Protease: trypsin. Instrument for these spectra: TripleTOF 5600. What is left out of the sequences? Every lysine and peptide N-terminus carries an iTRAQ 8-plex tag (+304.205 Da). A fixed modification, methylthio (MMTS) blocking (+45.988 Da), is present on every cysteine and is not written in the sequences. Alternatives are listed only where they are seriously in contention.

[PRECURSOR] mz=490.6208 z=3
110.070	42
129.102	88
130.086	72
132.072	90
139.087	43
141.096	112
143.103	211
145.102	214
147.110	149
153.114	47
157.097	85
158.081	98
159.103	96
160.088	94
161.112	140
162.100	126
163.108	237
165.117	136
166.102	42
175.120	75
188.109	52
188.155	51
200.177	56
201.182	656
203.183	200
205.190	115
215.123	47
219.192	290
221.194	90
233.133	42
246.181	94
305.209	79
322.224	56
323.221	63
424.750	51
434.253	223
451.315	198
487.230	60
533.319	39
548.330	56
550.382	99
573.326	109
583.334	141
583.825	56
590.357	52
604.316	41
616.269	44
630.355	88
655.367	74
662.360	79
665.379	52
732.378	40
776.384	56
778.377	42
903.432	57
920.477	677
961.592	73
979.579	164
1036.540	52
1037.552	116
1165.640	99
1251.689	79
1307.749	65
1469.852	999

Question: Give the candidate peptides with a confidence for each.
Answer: ERGTGDVK, probability 0.99

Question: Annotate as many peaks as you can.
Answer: p+ 1469.852 | b(6)+ 920.477 | b(1)+ 434.253 | y(1)+ 451.315 | b(2)-NH3+ 573.326 | y(2)+ 550.382 | b(3)-NH3+ 630.355 | whole tag 305.209 | b(6)-NH3+ 903.432 | b(2)+ 590.357